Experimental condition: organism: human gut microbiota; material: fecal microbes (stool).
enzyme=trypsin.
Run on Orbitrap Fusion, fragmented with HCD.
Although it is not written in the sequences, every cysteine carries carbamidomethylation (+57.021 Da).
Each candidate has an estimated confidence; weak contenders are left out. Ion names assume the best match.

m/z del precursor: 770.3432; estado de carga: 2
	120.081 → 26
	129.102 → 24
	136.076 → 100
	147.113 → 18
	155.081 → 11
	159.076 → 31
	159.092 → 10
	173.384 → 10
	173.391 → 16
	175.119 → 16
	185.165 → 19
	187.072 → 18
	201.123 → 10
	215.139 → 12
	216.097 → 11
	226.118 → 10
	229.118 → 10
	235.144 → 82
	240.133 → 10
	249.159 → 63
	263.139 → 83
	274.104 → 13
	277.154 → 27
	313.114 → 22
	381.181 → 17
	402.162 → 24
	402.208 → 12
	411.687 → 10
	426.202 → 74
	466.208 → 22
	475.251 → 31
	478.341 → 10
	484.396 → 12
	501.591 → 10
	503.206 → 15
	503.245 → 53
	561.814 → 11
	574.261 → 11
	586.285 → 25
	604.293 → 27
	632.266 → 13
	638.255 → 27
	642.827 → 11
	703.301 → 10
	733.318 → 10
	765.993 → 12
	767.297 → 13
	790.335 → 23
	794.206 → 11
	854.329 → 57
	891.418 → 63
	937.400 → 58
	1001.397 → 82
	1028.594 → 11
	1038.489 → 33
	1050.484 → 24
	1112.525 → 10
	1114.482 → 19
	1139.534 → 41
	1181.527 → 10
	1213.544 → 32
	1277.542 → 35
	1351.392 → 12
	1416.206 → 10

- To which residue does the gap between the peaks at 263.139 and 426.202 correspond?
  The separation is 163.063, consistent with tyrosine (Y) at residue mass 163.063.

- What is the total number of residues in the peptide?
  It contains 13 residues.

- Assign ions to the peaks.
  imm F 120.081, imm Y 136.076, y1+ 175.119, a2+ 235.144, b2+ 263.139, int(SEG) 274.104, y4-CH4SO+ 402.208, b3+ 426.202, y4+ 466.208, y6-CH4SO+ 574.261, y6+ 638.255, y7-CH4SO+ 703.301, y7+ 767.297, y8-CH4SO+ 790.335, y8+ 854.329, y9-CH4SO+ 937.400, y9+ 1001.397, y10-CH4SO+ 1050.484, y10+ 1114.482, y11-CH4SO+ 1213.544, y11+ 1277.542

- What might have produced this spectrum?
  #1 YVYLFSEGN(deam)GSM(ox)R	near certain, 98%

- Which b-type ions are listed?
  b2 and b3.

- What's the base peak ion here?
  m/z 136.076 is assigned as imm Y, that is, the immonium ion of tyrosine.

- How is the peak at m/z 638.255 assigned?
  m/z 638.255 corresponds to y6+, i.e. the last 6 residues (GNGSMR), charge 1+.

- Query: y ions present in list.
  y1, y4, y6, y7, y8, y9, y10 and y11.